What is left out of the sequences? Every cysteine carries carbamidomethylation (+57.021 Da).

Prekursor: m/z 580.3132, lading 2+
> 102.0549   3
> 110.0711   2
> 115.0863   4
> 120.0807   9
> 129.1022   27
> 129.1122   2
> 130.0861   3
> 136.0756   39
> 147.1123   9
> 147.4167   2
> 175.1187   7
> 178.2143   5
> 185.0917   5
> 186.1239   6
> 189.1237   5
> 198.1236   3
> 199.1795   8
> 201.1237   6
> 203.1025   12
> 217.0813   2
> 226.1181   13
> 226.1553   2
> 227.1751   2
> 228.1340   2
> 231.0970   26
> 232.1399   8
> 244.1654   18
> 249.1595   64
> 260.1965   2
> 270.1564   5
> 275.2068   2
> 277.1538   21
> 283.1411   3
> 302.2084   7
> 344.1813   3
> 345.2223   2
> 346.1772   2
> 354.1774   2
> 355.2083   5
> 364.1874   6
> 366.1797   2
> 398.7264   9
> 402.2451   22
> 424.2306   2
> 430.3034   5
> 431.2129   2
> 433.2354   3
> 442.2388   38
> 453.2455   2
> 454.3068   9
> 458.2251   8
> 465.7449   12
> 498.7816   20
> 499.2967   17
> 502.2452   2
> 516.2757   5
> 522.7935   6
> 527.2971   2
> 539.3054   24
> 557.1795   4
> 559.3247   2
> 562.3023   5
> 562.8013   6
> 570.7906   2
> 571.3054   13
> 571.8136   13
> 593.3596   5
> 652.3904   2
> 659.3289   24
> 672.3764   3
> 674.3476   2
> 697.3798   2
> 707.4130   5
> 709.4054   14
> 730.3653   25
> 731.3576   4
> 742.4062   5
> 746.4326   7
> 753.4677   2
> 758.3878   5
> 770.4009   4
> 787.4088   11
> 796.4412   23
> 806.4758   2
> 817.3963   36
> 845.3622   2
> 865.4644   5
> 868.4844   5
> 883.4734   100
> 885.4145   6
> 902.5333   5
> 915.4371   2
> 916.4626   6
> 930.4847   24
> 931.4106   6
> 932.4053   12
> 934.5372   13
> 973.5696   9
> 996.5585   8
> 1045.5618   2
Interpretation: YLSSGLHGLGR
Reliability: 99%
Chemical formula: C51H82N16O15
Error: -2.3 ppm
Explained intensity: 48%
Bond coverage: 10 of 10
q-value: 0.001
Cleavage: one end was not made by the enzyme
Annotated peaks:
  110.0711 imm H
  129.1122 imm R
  136.0756 imm Y
  175.1187 y(1)
  201.1237 int LS
  228.1340 int GLG
  232.1399 y(2)
  249.1595 a(2)
  270.1564 y(5)++
  277.1538 b(2)
  345.2223 y(3)
  346.1772 b(3)-H2O
  355.2083 y(7)++
  364.1874 b(3)
  398.7264 y(8)++
  402.2451 y(4)
  433.2354 y(9)-H2O++
  442.2388 y(9)++
  498.7816 y(10)++
  539.3054 y(5)
  571.3054 p-H2O++
  571.8136 p-H2O++ 13C
  652.3904 y(6)
  709.4054 y(7)
  758.3878 b(7)
  796.4412 y(8)
  865.4644 y(9)-H2O
  883.4734 y(9)
  996.5585 y(10)

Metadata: Sample conditions: run type: standard; material: synthetic tryptic peptide pool. Acquisition details: instrument Orbitrap Fusion ETD, fragmentation HCD. Material: synthetic peptides.